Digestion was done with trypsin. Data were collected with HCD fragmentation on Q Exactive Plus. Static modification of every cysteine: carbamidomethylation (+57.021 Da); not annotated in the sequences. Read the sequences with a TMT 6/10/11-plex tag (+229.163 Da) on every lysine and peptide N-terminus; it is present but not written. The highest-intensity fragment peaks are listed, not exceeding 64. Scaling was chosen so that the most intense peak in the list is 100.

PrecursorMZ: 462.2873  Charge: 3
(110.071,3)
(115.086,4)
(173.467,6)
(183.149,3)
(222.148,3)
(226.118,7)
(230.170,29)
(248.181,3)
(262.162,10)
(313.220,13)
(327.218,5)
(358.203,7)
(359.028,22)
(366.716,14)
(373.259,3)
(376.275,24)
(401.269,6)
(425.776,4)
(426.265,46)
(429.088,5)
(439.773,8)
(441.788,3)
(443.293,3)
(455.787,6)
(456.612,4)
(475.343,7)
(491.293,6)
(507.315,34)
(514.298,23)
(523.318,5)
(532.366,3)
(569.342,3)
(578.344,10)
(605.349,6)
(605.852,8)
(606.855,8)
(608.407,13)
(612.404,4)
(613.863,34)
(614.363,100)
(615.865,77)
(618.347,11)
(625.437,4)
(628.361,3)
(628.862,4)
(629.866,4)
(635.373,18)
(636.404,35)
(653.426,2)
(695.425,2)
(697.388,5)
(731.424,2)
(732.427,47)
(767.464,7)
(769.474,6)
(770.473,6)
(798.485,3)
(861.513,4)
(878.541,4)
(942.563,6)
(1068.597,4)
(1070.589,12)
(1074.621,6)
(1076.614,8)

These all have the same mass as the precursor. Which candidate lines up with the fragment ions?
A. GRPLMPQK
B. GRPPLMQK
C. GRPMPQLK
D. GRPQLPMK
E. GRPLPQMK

Final answer: E, GRPLPQMK. Ion matches (b and y): 8 for A, 5 for B, 4 for C, 7 for D and 12 for E.

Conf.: 99%
Assignments:
376.275 → y1
507.315 → y2
635.373 → y3
732.427 → y4
366.716 → y4^2
942.563 → y6
443.293 → b2
222.148 → b2^2
653.426 → b4
327.218 → b4^2
878.541 → b6
439.773 → b6^2
618.347 → y3-17
358.203 → y4-17^2
426.265 → b2-17
523.318 → b3-17
262.162 → b3-17^2
636.404 → b4-17
861.513 → b6-17
625.437 → a4
456.612 → p-17^3
230.170 → tag ion